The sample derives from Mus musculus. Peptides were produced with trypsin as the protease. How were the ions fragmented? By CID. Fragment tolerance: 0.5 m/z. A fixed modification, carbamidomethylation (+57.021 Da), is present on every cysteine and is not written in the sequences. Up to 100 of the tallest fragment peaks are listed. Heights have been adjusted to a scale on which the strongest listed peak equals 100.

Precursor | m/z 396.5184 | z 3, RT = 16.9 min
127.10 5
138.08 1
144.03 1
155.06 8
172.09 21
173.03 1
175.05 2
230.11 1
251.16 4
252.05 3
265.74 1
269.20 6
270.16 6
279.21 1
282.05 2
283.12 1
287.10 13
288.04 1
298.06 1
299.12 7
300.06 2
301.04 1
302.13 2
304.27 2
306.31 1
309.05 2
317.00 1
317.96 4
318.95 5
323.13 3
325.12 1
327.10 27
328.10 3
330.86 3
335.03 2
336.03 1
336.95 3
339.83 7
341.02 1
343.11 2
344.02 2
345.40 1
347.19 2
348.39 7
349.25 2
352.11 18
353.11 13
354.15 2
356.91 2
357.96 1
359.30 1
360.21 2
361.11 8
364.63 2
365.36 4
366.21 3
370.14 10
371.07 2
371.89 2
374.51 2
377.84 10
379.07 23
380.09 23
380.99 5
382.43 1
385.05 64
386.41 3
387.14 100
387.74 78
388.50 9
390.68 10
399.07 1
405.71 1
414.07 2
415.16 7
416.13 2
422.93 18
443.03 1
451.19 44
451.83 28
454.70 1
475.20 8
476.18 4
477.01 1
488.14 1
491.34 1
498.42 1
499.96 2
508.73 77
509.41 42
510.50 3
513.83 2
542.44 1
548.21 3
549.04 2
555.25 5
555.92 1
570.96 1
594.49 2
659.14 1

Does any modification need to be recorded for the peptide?
Yes, report oxidation on P6.

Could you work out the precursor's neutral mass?
Applying (m/z − 1.00728) × 3 yields 1186.533 Da.

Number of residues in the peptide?
The peptide has 12 residues.

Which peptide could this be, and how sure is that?
GNDGAP[Oxidation]GKNGER
Est. probability: 90%

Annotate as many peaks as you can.
155.06 [b2-NH3], 172.09 [b2], 287.10 [b3], 304.27 [y2], 327.10 [b4-NH3], 330.86 [y6(2+)], 361.11 [y3], 377.84 [y11(3+)], 387.14 [y7(2+)], 390.68 [precursor-H2O(3+)], 415.16 [b5], 416.13 [b5 isotope], 422.93 [y8(2+)], 451.19 [y9(2+)], 475.20 [y4], 476.18 [y4 isotope], 508.73 [y10(2+)]

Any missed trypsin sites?
Missed after K8; count 1.